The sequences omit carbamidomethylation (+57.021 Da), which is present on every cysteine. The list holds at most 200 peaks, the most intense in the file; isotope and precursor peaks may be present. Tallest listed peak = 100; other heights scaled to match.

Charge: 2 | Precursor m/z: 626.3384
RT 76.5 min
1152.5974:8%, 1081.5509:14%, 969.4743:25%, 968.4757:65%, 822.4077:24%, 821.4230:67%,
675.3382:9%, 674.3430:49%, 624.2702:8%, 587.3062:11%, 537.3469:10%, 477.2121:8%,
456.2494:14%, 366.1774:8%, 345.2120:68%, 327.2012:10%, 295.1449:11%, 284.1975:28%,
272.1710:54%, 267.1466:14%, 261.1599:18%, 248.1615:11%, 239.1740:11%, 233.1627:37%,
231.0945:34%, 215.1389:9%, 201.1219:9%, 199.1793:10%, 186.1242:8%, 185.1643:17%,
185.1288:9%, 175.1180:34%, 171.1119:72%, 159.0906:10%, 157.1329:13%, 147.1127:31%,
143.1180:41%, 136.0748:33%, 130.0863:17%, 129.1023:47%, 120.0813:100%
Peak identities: 147.11 -> y1 +K | 248.16 -> y2 +T | 345.21 -> y3 +P | 587.31 -> y5 +NQ | 674.34 -> y6 +S | 821.42 -> y7 +F | 968.48 -> y8 +F | 1081.55 -> y9 +I | 1152.60 -> y10 +A | 171.11 -> b2 +VA | 284.20 -> b3 +I | 129.10 -> y1-H2O | 130.09 -> y1-NH3 | 327.20 -> y3-H2O | 456.25 -> y4-NH3 | 143.12 -> a2 | 157.13 -> internal-AI-CO | 185.13 -> internal-AI | 233.16 -> internal-IF-CO | 261.16 -> internal-IF | 267.15 -> internal-FF-CO | 295.14 -> internal-FF | 120.08 -> imm(F) | 969.47 -> y8 iso1
Potential peptides:
- VAIFFSNQPTK [99%]
Elemental formula: C59H90N14O16; Monoisotopic mass: 1250.6659 Da

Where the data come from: Organism of origin: Rattus norvegicus. The peptides come from proteins digested with trypsin. Tandem mass spectra were obtained on Q Exactive.